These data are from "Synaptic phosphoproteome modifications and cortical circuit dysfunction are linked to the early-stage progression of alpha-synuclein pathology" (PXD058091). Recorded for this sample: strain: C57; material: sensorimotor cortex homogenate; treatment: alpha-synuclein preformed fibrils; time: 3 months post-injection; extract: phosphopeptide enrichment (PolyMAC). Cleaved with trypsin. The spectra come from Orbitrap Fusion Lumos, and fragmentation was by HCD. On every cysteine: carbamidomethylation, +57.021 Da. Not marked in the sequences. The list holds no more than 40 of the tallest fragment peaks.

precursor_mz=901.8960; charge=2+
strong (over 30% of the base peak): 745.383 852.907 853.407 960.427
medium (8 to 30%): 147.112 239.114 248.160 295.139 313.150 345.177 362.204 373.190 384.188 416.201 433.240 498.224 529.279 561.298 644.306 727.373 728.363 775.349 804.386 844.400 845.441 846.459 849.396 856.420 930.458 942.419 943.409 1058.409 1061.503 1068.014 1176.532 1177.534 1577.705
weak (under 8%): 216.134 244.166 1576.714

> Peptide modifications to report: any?
Yes, phosphorylation on S4.

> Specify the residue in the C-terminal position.
Lysine, written K.

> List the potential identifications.
KSMS(ph)LDMGQPSQANTK, high, 90%; KS(ph)MSLDMGQPSQANTK, very low, 5%

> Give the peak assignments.
147.11 is y1 +K, 248.16 is y2 +T, 362.20 is y3 +N, 433.24 is y4 +A, 561.30 is y5 +Q, 745.38 is y7 +PS, 930.46 is y9 +GQ, 1061.50 is y10 +M, 1176.53 is y11 +D, 216.13 is b2 +KS, 1058.41 is b9, 345.18 is y3-NH3, 727.37 is y7-H2O, 728.36 is y7-NH3, 856.42 is y8-NH3, 1576.71 is y15-H3PO4, 529.28 is b5-H3PO4, 644.31 is b6-H3PO4, 775.35 is b7-H3PO4, 960.43 is b9-H3PO4, 852.91 is precursor-H3PO4(2+), 295.14 is internal QPS-H2O, 313.15 is internal QPS, 384.19 is internal PSQA, 1177.53 is y11 iso1, 1577.71 is y15-H3PO4 iso1